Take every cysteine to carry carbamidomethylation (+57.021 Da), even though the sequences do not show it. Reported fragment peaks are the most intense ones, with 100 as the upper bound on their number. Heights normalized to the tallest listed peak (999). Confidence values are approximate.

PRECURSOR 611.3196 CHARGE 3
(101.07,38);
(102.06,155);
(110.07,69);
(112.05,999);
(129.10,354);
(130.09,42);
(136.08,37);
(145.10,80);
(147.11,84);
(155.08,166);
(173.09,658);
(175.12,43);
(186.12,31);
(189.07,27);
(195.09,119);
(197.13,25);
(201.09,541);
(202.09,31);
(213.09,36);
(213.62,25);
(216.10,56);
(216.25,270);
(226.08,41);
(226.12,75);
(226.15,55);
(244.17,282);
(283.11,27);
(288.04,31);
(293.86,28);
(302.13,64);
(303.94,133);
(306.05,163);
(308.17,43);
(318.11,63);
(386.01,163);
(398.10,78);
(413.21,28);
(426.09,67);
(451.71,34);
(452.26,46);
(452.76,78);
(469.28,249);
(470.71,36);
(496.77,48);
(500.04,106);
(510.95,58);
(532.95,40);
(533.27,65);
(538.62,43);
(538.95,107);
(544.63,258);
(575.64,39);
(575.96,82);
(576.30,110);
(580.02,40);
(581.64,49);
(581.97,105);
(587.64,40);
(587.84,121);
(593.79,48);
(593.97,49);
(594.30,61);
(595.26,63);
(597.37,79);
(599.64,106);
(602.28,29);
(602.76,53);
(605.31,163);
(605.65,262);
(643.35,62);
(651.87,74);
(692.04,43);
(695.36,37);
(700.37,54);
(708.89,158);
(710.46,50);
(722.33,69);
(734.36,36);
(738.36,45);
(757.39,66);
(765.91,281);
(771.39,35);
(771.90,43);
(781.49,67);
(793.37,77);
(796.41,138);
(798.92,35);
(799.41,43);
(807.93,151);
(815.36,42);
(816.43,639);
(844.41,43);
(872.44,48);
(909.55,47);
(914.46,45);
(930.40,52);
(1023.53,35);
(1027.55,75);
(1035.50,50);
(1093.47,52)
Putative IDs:
* AETNNQHQQALKPQPK (99%)
Monoisotopic mass: 1830.9337 Da
Backbone bonds with an ion: 13 of 15
Taxon: Mus musculus
Peptide ends: one end was not made by the enzyme
Residues whose order the peaks leave open: H7-Q8, P13-Q14
Assignments: imm Q at 101.07 | imm E at 102.06 | imm H at 110.07 | y1-H2O at 129.10 | y1-NH3 at 130.09 | y1 at 147.11 | a2 at 173.09 | b2 at 201.09 | TN internal at 216.10 | PQ internal at 226.12 | y2-H2O at 226.15 | y2 at 244.17 | b3 at 302.13 | y4 at 469.28 | y14+++ at 544.63 | y15+++ at 587.64 | y10++ at 587.84 | y5 at 597.37 | p-H2O+++ at 605.31 | p-NH3+++ at 605.65 | y11-NH3++ at 643.35 | y11++ at 651.87 | y12-NH3++ at 700.37 | y12++ at 708.89 | y6 at 710.46 | y13-NH3++ at 757.39 | y13++ at 765.91 | y7 at 781.49 | y14-NH3++ at 807.93 | y14++ at 816.43 | y15-NH3++ at 872.44 | y8 at 909.55

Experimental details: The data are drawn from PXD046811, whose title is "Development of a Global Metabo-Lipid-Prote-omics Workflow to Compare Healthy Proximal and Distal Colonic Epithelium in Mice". The sample derives from Mus musculus. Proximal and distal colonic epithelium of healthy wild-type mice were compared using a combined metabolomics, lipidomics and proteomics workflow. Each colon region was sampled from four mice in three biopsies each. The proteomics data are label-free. Sample details: genotype: wild type; health: healthy. The peptides come from proteins digested with trypsin. Run on Q Exactive HF-X, fragmented with HCD.